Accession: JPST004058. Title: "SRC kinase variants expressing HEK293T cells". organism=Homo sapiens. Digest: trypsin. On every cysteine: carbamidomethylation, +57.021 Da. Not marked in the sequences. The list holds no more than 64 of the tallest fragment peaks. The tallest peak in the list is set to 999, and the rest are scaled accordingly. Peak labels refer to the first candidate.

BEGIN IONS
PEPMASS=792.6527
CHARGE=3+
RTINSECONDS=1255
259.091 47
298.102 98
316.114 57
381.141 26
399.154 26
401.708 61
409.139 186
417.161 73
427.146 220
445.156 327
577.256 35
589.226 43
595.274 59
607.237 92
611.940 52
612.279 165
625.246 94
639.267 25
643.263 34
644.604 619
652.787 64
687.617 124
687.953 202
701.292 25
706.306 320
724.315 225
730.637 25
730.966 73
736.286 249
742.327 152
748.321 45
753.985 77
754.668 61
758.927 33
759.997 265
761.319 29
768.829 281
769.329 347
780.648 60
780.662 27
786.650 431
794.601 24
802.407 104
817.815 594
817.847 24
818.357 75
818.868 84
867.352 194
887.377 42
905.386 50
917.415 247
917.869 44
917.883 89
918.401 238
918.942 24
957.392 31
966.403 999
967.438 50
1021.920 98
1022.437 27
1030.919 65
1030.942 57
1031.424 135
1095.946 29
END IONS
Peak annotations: 577.256 y(5) | 802.407 y(7) +PK | 401.708 y(7)²⁺ | 595.274 y(10)²⁺ +EEE | 652.787 y(11)²⁺ +D | 736.286 y(12)²⁺ +S[+79.9663] | 817.815 y(13)²⁺ +Y | 867.352 y(14)²⁺ +V | 917.869 y(15)²⁺ +T | 966.403 y(16)²⁺ +P | 1030.919 y(17)²⁺ +E | 687.617 y(17)³⁺ | 316.114 b(3) +EGE | 445.156 b(4) +E | 643.263 b(6) +PT | 742.327 b(7) +V | 905.386 b(8) +Y | 768.829 y(13)-H3PO4²⁺ | 818.357 y(14)-H3PO4²⁺ | 917.415 y(16)-H3PO4²⁺ | 957.392 y(16)-H2O²⁺ | 1021.920 y(17)-H2O²⁺ | 298.102 b(3)-H2O | 427.146 b(4)-H2O | 625.246 b(6)-H2O | 724.315 b(7)-H2O | 887.377 b(8)-H2O | 417.161 a(4) | 759.997 precursor-H3PO4³⁺ | 786.650 precursor-H2O³⁺ | 259.091 int(EE) | 687.953 y(17)³⁺ isotope | 769.329 y(13)-H3PO4²⁺ isotope | 1031.424 y(17)²⁺ isotope
Sequence: EGEEPTVYS[+79.9663]DEEEPKDESAR (prob. 99%)
Mods: phosphorylation on S9; Formula: C94H143N24O46P; Calculated monoisotopic mass: 2374.9326 Da; Intensity explained: 70%; Bonds covered: 10 of 19; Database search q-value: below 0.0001; From protein: Membrane-associated progesterone receptor component 1 (PGRMC1, O00264); Location: 173-192; Observed mass: 2374.936 Da